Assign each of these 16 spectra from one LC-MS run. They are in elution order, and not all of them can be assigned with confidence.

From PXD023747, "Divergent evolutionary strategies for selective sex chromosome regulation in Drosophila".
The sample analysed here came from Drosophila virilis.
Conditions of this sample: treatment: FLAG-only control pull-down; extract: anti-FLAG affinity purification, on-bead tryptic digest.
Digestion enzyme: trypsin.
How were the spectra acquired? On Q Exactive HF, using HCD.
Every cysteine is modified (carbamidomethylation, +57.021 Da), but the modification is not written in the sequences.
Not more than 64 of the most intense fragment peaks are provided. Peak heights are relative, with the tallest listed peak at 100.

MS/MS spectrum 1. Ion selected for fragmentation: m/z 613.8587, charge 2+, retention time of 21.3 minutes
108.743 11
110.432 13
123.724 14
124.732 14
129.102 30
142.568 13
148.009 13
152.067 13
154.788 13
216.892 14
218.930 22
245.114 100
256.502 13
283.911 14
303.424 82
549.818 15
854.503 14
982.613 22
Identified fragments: 245.114 = y2 | 549.818 = y10^2 | 854.503 = b8 | 982.613 = b9
Proposed peptide: KPVQVSSKKPE
How sure: favoured
Precursor neutral mass: 1225.703 Da

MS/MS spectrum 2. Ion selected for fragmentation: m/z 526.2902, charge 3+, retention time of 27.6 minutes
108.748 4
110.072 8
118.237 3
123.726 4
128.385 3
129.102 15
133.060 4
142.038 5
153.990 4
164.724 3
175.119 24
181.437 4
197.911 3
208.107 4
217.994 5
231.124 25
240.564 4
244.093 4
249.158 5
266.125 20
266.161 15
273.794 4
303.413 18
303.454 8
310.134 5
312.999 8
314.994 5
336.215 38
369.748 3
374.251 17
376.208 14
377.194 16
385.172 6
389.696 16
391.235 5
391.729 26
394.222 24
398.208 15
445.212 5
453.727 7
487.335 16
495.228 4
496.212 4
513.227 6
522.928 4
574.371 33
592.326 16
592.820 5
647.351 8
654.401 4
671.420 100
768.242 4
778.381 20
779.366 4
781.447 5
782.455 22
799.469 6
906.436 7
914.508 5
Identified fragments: 175.119 = y1 | 374.251 = y3 | 487.335 = y4 | 574.371 = y5 | 671.420 = y6 | 336.215 = y6^2 | 799.469 = y7 | 914.508 = y8 | 266.161 = b2 | 394.222 = b3 | 592.326 = b5 | 778.381 = b7 | 389.696 = b7^2 | 906.436 = b8 | 453.727 = b8^2 | 654.401 = y6-NH3 | 782.455 = y7-NH3 | 391.235 = y7-H2O^2 | 391.729 = y7-NH3^2 | 647.351 = y12-H2O^2 | 376.208 = b3-H2O | 377.194 = b3-NH3 | 445.212 = b8-NH3^2 | 244.093 = int(DQ) | 266.125 = int(HQ) | 385.172 = int(PTAD) | 513.227 = int(PTADQ) | 110.072 = imm. H
Proposed peptide: KHQPTADQPSLAKR
How sure: secure
Mass error: +0.4 ppm | Bond coverage: 10 of 13 | Precursor neutral mass: 1575.849 Da

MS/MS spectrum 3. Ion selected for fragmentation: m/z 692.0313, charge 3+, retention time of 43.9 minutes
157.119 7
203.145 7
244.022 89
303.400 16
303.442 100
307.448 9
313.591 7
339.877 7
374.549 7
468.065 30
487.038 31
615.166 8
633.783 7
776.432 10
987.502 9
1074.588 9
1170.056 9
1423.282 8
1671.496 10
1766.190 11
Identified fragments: no assignments
Proposed peptide: no peptide assigned
Precursor neutral mass: 2073.072 Da

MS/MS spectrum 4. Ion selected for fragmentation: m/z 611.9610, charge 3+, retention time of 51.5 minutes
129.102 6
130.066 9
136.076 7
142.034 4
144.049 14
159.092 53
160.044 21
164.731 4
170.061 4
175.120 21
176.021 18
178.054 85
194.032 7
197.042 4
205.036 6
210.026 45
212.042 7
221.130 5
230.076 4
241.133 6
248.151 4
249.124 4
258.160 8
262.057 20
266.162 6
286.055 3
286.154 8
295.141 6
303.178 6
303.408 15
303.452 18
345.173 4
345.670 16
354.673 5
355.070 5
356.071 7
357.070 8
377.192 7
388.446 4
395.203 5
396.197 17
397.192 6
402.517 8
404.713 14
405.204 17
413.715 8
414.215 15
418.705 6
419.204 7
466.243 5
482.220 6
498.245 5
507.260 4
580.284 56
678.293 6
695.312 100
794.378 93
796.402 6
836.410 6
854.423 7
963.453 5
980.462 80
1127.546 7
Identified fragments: 175.120 = y1 | 303.178 = y2 | 466.243 = y3 | 580.284 = y4 | 695.312 = y5 | 794.378 = y6 | 980.462 = y7 | 266.162 = b2 | 395.203 = b3 | 854.423 = b7 | 286.154 = y2-NH3 | 678.293 = y5-NH3 | 482.220 = y7-NH3^2 | 248.151 = b2-H2O | 377.192 = b3-H2O | 295.141 = b5-NH3^2 | 345.173 = b6-H2O^2 | 345.670 = b6-NH3^2 | 836.410 = b7-H2O | 418.705 = b7-H2O^2 | 419.204 = b7-NH3^2 | 221.130 = int(TF-CO) | 230.076 = int(DN) | 249.124 = int(TF) | 136.076 = imm. Y | 159.092 = imm. W
Proposed peptide: HKEPNTFWVDNYQR
How sure: secure
Mass error: +0.9 ppm | Bond coverage: 9 of 13 | Precursor neutral mass: 1832.861 Da

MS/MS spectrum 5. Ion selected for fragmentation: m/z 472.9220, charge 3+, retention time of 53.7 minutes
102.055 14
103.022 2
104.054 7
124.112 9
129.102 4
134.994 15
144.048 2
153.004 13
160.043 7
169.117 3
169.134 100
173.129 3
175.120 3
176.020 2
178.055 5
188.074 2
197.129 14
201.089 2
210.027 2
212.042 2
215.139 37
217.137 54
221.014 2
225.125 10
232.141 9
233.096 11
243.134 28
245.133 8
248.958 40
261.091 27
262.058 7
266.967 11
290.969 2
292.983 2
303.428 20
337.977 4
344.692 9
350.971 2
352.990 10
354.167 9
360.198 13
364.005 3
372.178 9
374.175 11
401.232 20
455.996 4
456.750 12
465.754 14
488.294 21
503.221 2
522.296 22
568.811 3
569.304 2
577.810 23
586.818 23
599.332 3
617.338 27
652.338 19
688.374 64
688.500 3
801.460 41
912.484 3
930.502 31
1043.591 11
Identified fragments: 175.120 = y1 | 232.141 = y2 | 360.198 = y3 | 488.294 = y4 | 617.338 = y5 | 688.374 = y6 | 344.692 = y6^2 | 801.460 = y7 | 401.232 = y7^2 | 930.502 = y8 | 465.754 = y8^2 | 1043.591 = y9 | 522.296 = y9^2 | 586.818 = y10^2 | 652.338 = y11^2 | 245.133 = b2 | 374.175 = b3 | 599.332 = y5-H2O | 912.484 = y8-H2O | 456.750 = y8-H2O^2 | 577.810 = y10-H2O^2 | 217.137 = a2 | 201.089 = int(AE) | 215.139 = int(EL-CO) | 225.125 = int(EL-H2O) | 233.096 = int(ME-CO) | 243.134 = int(EL) | 261.091 = int(ME) | 354.167 = int(ELE-H2O) | 372.178 = int(ELE) | 503.221 = int(MELE) | 102.055 = imm. E | 104.054 = imm. M
Proposed peptide: LMELELAEKQGR
How sure: secure
Mass error: -0.1 ppm | Bond coverage: 11 of 11 | Precursor neutral mass: 1415.744 Da

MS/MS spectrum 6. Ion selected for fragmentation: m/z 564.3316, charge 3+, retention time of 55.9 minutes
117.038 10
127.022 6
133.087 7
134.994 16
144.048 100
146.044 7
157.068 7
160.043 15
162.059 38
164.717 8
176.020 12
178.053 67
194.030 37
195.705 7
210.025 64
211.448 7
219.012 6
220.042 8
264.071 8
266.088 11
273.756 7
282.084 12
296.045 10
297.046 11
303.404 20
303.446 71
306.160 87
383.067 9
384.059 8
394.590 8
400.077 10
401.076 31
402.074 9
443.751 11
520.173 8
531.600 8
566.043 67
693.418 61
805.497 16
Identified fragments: 306.160 = y2 | 443.751 = y7^2 | 805.497 = b7 | 693.418 = b12^2
Proposed peptide: LPVRPIEVRPIDMR
How sure: uncertain
Precursor neutral mass: 1689.973 Da

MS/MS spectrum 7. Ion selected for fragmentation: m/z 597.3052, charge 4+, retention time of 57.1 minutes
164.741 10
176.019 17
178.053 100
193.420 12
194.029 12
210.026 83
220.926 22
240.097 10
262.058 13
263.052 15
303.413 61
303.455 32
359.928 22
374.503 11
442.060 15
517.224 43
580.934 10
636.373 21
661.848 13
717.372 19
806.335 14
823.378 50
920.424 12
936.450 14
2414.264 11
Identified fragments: 636.373 = y5 | 661.848 = y11^2 | 240.097 = b2 | 823.378 = b7 | 936.450 = b8 | 717.372 = y12-NH3^2 | 806.335 = b7-NH3
Proposed peptide: [Gln->pyro-Glu]-QQGLHEFIQSNIKEDPYTKK
How sure: probable
Mass error: -2.0 ppm | Bond coverage: 5 of 19 | Precursor neutral mass: 2385.192 Da

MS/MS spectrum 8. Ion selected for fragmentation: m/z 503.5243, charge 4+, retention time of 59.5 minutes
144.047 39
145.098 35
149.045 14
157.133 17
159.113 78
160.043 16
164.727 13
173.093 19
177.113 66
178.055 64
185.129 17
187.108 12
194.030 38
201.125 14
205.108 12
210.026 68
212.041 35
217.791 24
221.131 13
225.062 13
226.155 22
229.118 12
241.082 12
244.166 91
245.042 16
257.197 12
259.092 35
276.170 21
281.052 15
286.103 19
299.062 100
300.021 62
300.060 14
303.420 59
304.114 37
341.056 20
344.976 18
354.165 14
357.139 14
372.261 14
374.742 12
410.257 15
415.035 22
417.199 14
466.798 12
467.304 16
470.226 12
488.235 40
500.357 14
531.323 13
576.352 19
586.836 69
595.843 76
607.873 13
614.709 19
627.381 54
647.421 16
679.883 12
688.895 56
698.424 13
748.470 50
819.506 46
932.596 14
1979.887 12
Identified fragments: 244.166 = y2 | 372.261 = y3 | 500.357 = y4 | 647.421 = y5 | 748.470 = y6 | 374.742 = y6^2 | 819.506 = y7 | 410.257 = y7^2 | 932.596 = y8 | 466.798 = y8^2 | 531.323 = y9^2 | 595.843 = y10^2 | 688.895 = y12^2 | 185.129 = b2 | 488.235 = b5 | 226.155 = y2-H2O | 586.836 = y10-H2O^2 | 679.883 = y12-H2O^2 | 470.226 = b5-H2O | 157.133 = a2 | 286.103 = int(SDT-H2O) | 304.114 = int(SDT)
Proposed peptide: LASDTFSVEELATFKKPK
How sure: secure
Mass error: +0.4 ppm | Bond coverage: 12 of 17 | Precursor neutral mass: 2010.068 Da

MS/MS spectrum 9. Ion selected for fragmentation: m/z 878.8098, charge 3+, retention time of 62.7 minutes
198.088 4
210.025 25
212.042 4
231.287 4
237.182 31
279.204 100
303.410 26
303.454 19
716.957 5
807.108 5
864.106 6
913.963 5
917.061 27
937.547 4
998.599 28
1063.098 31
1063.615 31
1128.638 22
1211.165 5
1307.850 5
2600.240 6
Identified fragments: 937.547 = y8 | 716.957 = y13^2 | 917.061 = y17^2 | 998.599 = y18^2 | 1063.098 = y19^2 | 1128.638 = y20^2 | 198.088 = b3-H2O
Proposed peptide: GSAYMEYGNTKVLAIVAPPRELVR
How sure: probable
Mass error: +2.9 ppm | Bond coverage: 6 of 23 | Precursor neutral mass: 2633.408 Da

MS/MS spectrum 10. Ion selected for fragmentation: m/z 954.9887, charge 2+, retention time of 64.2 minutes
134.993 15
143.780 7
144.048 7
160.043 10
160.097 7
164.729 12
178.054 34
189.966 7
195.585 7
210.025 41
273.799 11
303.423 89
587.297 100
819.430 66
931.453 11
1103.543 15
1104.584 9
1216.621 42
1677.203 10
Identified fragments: 587.297 = y5 | 931.453 = y8 | 1103.543 = y10 | 1216.621 = y11 | 819.430 = y15^2
Proposed peptide: GVDPPQVLTANMVPPSMR
How sure: probable
Mass error: +1.6 ppm | Bond coverage: 5 of 17 | Precursor neutral mass: 1907.963 Da

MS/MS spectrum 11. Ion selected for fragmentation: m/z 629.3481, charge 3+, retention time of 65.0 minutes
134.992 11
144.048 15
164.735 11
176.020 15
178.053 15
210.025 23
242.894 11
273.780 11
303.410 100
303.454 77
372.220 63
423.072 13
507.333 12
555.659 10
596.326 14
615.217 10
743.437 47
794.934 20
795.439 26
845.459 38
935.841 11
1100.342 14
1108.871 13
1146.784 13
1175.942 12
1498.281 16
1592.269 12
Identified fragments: 743.437 = y6 | 372.220 = y6^2 | 794.934 = y14^2 | 845.459 = y15^2 | 596.326 = y16^3 | 795.439 = y14^2 iso1
Proposed peptide: VPTGSNLVFIDPMALRR
How sure: uncertain
Precursor neutral mass: 1885.022 Da

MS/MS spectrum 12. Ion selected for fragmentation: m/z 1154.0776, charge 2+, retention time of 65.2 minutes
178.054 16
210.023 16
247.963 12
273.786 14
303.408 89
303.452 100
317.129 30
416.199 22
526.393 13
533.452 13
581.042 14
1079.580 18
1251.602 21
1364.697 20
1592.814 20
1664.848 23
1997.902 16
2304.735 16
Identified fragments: 1079.580 = y8 | 1251.602 = y10 | 1364.697 = y11 | 1592.814 = y13 | 317.129 = b3 | 416.199 = b4
Proposed peptide: MGQVVEADILGDEWKGYQLR
How sure: probable
Mass error: +1.8 ppm | Bond coverage: 6 of 19 | Precursor neutral mass: 2306.141 Da

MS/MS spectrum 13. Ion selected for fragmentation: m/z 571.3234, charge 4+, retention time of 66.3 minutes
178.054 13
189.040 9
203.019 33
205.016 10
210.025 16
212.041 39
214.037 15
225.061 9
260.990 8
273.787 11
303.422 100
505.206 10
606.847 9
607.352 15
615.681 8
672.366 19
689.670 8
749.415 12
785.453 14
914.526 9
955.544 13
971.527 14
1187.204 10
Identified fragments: 955.544 = y8 | 606.847 = y11^2 | 749.415 = y14^2 | 672.366 = b6 | 785.453 = b7 | 971.527 = b9
Proposed peptide: VSRDTLLEGVSGILEHSLTKK
How sure: probable
Mass error: +0.1 ppm | Bond coverage: 5 of 20 | Precursor neutral mass: 2281.264 Da

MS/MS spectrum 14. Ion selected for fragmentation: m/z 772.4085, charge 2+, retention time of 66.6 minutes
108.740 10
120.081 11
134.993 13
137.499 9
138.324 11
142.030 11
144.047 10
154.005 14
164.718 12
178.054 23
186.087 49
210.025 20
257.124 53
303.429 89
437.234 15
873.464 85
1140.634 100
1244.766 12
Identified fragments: 873.464 = y7 | 437.234 = y7^2 | 186.087 = b2 | 257.124 = b3 | 120.081 = imm. F
Proposed peptide: GQAFPGLPPYMLPR
How sure: probable
Mass error: +0.5 ppm | Bond coverage: 3 of 13 | Precursor neutral mass: 1542.802 Da

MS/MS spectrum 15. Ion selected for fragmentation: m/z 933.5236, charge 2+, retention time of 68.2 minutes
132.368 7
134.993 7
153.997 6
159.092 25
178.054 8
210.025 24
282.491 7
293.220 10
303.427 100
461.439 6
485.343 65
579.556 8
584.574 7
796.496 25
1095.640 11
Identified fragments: 485.343 = y4 | 796.496 = y7 | 1095.640 = y10 | 159.092 = imm. W
Proposed peptide: AGLWETLGELPVDPKLK
How sure: uncertain
Precursor neutral mass: 1865.033 Da

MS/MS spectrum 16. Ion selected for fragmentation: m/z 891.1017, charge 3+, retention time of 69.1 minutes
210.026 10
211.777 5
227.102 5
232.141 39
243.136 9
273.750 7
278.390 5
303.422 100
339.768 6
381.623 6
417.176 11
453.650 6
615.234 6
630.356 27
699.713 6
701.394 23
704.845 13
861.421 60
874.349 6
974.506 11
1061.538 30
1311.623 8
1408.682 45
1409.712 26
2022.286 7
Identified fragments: 232.141 = y2 | 630.356 = y6 | 701.394 = y7 | 861.421 = y8 | 974.506 = y9 | 1061.538 = y10 | 1311.623 = y12 | 1408.682 = y13 | 704.845 = y13^2 | 227.102 = int(EP)
Proposed peptide: MLNSNSNFIIEPSYSICAGLIDGR
How sure: probable
Mass error: +1.9 ppm | Bond coverage: 8 of 23 | Precursor neutral mass: 2670.283 Da